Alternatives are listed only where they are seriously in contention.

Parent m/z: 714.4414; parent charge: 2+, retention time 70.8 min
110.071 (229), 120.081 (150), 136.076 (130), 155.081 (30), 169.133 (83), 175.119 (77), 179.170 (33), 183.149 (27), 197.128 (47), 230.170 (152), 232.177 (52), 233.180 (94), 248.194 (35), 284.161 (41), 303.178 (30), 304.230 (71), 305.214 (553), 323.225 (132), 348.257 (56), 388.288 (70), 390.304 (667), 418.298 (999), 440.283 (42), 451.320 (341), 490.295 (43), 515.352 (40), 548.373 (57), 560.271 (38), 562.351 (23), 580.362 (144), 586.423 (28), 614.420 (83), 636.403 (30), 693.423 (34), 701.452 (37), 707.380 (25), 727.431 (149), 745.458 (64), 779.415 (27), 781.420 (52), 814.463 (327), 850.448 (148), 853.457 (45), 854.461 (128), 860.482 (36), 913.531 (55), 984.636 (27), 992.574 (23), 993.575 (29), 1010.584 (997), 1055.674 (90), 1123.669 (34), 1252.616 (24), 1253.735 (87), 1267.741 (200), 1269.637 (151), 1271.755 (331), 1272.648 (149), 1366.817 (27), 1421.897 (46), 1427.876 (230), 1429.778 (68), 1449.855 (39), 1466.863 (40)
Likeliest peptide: [+304.2071]-IPVSFEK[+304.2071]
Assignment confidence: 99%
Modified residues: a TMTpro tag on the N-terminus and a TMTpro tag on K7
Formula: C55[13C]14H112N10[15N]4O17
Calculated monoisotopic mass: 1426.8681 Da
Share of listed intensity explained: 61%
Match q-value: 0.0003
Source protein: Apolipoprotein D (Apod, P23593)
Residues: 52-58
Protein's organism: Rattus norvegicus
Precursor neutral mass: 1426.868 Da
Residues whose order the peaks leave open: none
Annotation: y1 451.32; y2 580.36; y3 727.43; y4 814.46; y5 913.53; y6 1010.58; b1 418.30; b2 515.35; b3 614.42; b4 701.45; y2-18 562.35; y6-18 992.57; a1 390.30; a3 586.42; precursor 1427.88; internal PV-28 169.13; internal PV 197.13; internal PVS 284.16; internal PVSFE 560.27; immonium F 120.08; intact tag 305.21

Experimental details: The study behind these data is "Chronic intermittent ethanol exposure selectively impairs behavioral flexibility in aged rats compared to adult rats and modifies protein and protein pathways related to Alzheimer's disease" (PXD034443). Biological source: Rattus norvegicus. Recorded for this sample: material: hippocampus; time: aged (70 weeks old at start); tmt mix: ethanol gavage and water gavage rats; fraction: 15. Proteolysis was carried out with trypsin. The mass spectrometer was Q Exactive HF.